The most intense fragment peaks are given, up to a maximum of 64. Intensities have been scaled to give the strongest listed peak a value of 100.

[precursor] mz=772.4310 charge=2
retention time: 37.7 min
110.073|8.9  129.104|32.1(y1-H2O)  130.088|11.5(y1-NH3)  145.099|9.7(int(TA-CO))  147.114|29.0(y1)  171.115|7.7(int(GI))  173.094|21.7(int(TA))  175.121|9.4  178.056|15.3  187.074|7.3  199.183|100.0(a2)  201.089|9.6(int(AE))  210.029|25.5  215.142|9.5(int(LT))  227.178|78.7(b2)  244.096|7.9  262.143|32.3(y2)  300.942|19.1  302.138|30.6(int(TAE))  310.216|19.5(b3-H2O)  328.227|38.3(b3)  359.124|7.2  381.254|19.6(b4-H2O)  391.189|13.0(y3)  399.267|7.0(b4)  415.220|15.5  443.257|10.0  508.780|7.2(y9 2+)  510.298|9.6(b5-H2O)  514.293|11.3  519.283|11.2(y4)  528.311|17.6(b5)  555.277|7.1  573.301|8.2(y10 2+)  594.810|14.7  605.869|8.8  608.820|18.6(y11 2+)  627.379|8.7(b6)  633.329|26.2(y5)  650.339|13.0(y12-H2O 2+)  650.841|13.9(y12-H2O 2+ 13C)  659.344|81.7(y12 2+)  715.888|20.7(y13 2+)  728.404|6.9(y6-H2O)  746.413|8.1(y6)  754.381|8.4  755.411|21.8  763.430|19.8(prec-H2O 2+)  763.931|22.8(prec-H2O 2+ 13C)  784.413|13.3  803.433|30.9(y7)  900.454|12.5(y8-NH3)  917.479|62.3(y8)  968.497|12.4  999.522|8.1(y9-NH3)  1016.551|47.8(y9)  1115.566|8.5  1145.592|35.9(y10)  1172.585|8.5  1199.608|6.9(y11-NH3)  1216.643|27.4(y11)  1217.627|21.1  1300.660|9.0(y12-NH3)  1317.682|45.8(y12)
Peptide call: LLTAEVNGINKEDK
How sure: 0.99
Other contenders: nothing close
Formula: C66H114N18O24; Calculated mass: 1542.8253 Da; Cleavages seen: 13 of 13; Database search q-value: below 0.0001; Neutral mass: 1542.847 Da

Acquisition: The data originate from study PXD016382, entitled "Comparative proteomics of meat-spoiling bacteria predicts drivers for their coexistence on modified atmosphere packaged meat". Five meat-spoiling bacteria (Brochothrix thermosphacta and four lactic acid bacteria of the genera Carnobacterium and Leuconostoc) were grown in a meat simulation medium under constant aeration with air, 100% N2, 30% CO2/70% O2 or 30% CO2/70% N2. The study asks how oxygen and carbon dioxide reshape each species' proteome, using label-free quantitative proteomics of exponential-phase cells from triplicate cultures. Recorded for this sample: material: bacterial cells; medium: meat simulation medium; time: exponential growth phase. Proteolysis was carried out with trypsin. Peptides were fragmented with HCD and the spectra were recorded on Q Exactive HF-X.